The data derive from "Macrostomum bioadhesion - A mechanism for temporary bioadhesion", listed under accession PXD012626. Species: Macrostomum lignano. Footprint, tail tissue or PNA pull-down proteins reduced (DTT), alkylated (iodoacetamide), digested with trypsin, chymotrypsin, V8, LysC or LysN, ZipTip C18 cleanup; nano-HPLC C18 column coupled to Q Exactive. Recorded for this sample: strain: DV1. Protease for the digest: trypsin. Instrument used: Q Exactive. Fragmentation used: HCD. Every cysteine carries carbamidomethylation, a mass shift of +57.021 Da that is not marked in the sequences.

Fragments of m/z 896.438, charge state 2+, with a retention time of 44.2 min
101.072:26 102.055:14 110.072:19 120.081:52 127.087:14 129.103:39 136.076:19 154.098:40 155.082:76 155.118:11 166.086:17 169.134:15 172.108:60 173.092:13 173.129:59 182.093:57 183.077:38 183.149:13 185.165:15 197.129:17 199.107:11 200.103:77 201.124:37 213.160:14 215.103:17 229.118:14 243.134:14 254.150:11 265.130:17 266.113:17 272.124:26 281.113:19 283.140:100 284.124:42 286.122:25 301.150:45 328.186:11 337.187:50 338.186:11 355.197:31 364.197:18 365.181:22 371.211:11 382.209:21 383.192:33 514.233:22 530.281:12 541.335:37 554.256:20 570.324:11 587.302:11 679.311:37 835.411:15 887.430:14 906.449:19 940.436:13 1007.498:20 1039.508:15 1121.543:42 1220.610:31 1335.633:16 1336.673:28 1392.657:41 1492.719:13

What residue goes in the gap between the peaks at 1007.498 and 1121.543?
Taking the difference yields 114.045, in agreement with asparagine (N), residue mass 114.043.

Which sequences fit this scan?
QATVGDVNTARPGMLDF
How sure: confident, 99%

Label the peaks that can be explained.
101.072 a1
120.081 immonium F
127.087 internal-PG-CO
155.082 internal-PG
166.086 y1
172.108 a2
173.092 internal-AT
173.129 internal-TV-CO
182.093 b2-H2O
183.077 b2-NH3
200.103 b2
201.124 internal-TV
215.103 internal-DV
229.118 internal-LD
272.124 internal-VGD
281.113 y2
283.140 b3-H2O
284.124 b3-NH3
286.122 internal-PGM
301.150 b3
382.209 b4-H2O
383.192 b4-NH3
514.233 internal-PGMLD
554.256 b6-H2O
679.311 y6
835.411 y7
887.430 precursor-H2O^2
906.449 y8
940.436 b10-NH3
1007.498 y9
1121.543 y10
1220.610 y11
1335.633 y12
1392.657 y13

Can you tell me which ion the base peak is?
The signal at m/z 283.140 is annotated b3-H2O: the first 3 residues (QAT), charge 1+ after loss of water.

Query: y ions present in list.
y1, y2, y6, y7, y8, y9, y10, y11, y12 and y13.

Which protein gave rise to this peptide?
ACB domain-containing protein (BOX15_Mlig011452g1, A0A267GI81), residues 31 to 47.